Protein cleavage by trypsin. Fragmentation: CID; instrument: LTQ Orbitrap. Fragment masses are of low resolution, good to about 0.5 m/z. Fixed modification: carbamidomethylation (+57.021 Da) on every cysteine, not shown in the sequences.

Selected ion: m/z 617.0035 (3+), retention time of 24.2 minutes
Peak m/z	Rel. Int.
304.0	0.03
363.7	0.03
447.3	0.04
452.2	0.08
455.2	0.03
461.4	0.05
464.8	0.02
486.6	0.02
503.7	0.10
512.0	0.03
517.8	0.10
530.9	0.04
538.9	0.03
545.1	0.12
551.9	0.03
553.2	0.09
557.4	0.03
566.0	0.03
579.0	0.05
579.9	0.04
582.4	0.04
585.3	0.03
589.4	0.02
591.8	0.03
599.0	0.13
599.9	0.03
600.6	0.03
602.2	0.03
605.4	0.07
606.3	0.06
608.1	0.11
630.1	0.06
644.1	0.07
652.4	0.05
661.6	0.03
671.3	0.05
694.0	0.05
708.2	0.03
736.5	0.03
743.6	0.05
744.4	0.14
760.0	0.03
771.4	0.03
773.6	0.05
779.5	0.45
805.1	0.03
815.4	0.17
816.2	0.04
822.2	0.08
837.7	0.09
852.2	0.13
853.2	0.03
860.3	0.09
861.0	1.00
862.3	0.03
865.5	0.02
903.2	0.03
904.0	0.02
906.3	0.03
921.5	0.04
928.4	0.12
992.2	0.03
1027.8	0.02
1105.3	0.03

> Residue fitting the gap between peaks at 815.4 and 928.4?
The distance between the peaks is 113.0, which fits the residue mass of leucine or isoleucine (L/I), 113.1.

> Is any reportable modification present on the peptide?
No, there is none to report.

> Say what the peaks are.
304.0,y2
464.8,y8++
517.8,b9++
545.1,y4
553.2,b10++
608.1,b11-H2O++
671.3,y12++
744.4,y6
779.5,y14++
815.4,y7
816.2,y7 13C
822.2,b7
837.7,b15++
852.2,y15-H2O++ or y15-NH3++
861.0,y15++
921.5,b8
928.4,y8

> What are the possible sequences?
KYSEADKVIAQAQLER - firm